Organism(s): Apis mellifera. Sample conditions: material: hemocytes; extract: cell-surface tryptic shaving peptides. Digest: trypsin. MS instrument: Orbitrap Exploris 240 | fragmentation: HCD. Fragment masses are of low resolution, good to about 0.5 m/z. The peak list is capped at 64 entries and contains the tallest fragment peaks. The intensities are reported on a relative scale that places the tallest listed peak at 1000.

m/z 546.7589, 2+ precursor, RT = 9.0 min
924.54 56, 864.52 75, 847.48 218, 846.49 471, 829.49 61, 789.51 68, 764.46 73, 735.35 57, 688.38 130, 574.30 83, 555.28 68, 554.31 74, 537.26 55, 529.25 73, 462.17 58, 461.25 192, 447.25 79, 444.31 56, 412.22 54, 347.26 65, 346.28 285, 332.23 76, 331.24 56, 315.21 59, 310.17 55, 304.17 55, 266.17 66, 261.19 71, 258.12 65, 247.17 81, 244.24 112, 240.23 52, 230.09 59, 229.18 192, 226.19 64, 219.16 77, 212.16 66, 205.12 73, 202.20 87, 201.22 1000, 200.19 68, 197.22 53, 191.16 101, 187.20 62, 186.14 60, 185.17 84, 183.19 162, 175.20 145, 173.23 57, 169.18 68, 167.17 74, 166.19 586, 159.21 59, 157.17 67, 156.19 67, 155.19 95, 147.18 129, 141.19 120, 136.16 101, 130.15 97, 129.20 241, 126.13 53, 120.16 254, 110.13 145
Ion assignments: {"y1-H2O": 157.17, "y1": 175.20, "a2": 219.16, "b2-H2O": 229.18, "b2": 247.17, "b3": 304.17, "y3": 346.28, "y4-NH3": 444.31, "y4": 461.25, "y4 isotope": 462.17, "y5": 574.30, "y6": 688.38, "y7": 789.51, "y8-NH3": 829.49, "y8": 846.49, "y8 isotope": 847.48}
Sequence: VM[+15.9949]GTNIDGNR, 99%
Theoretical neutral mass: 1091.5030 Da; Precursor mass error: +0.3 ppm; Explained intensity: 29%; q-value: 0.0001; Neutral mass: 1091.503 Da; Order not shown by the fragments: V1-M2, G8-N9